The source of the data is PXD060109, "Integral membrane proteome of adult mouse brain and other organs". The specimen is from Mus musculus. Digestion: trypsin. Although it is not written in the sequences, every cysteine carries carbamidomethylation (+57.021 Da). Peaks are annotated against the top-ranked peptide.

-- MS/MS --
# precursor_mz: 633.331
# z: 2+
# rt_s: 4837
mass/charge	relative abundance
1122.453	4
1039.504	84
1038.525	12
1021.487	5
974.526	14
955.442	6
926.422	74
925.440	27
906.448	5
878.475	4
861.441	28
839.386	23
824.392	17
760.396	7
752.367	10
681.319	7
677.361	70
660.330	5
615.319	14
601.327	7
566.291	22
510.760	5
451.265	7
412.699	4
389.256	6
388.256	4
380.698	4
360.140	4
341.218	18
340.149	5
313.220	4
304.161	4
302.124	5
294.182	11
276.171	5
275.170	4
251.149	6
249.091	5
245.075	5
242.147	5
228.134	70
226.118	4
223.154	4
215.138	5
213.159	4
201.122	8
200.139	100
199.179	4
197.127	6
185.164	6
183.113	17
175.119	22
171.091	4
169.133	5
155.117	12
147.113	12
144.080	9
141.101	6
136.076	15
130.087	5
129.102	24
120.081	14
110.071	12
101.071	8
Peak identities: 175.12 y1+ +R; 451.27 y3+ +YL; 677.36 y5+ +PE; 824.39 y6+ +M(ox); 412.70 y6++; 925.44 y7+ +T; 1038.53 y8+ +L; 228.13 b3+ +AGV; 341.22 b4+ +L; 660.33 y5-NH3+; 760.40 y6-CH4SO+; 861.44 y7-CH4SO+; 974.53 y8-CH4SO+; 1021.49 y8-NH3+; 510.76 y8-H2O++; 101.07 a2+; 200.14 a3+; 313.22 a4+; 601.33 parent-CH4SO++; 185.16 int(VL-CO); 197.13 int(LT-H2O); 213.16 int(VL); 215.14 int(LT); 249.09 int(TM(ox)); 136.08 immonium Y
Best hit: AGVLTM(ox)PEYLR (prob. 0.99)
Elemental formula: C56H92N14O17S
Theoretical neutral mass: 1264.6486 Da
Cleavages seen: 6 of 10
Protein match: Solute carrier family 5 member 4B (Slc5a4b, Q91ZP4)
Location: 123-133
Species: Mus musculus
Precursor neutral mass: 1264.647 Da